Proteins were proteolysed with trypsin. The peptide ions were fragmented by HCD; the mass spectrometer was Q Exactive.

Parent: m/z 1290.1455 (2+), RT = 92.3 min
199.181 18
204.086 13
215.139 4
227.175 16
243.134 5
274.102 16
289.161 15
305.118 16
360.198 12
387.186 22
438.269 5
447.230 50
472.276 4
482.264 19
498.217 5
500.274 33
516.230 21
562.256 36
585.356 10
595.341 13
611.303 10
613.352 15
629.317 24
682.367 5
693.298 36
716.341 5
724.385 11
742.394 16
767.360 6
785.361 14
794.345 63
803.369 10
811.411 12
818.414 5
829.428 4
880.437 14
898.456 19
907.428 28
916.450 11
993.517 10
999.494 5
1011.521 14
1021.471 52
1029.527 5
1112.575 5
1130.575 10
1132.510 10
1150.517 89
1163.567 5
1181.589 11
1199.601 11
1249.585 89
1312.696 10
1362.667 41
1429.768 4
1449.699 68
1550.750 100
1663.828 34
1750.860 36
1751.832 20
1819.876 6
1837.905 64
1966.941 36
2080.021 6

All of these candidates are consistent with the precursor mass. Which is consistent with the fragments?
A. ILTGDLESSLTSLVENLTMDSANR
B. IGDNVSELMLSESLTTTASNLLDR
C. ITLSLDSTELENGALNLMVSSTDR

Answer A: ILTGDLESSLTSLVENLTMDSANR.

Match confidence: 99%
Fragment matches:
y(14): 1550.750
y(10): 1150.517
y(11): 1249.585
y(13): 1449.699
y(17): 1837.905
y(7): 794.345
y(9): 1021.471
y(4): 447.230
y(12): 1362.667
y(5): 562.256
y(18): 1966.941
y(6): 693.298
y(16): 1750.860
y(15): 1663.828
b(5): 500.274
y(8): 907.428
int LTGD: 387.186
b(5)-H2O: 482.264
b(9)-H2O: 898.456
a(2): 199.181
b(2): 227.175
int TGD: 274.102
b(7): 742.394
b(6): 613.352
y(2): 289.161
b(10)-H2O: 1011.521
b(6)-H2O: 595.341
b(8)-H2O: 811.411
y(3): 360.198
b(12)-H2O: 1199.601
b(7)-H2O: 724.385
b(9): 916.450
y(10)-H2O: 1132.510
a(6): 585.356
b(13)-H2O: 1312.696
y(14)-NH3^2: 767.360
y(17)-H2O: 1819.876
y(19): 2080.021
int LE: 243.134
b(11)-H2O: 1112.575
y(13)-H2O^2: 716.341
b(14): 1429.768
int LT: 215.139
b(8): 829.428
a(5): 472.276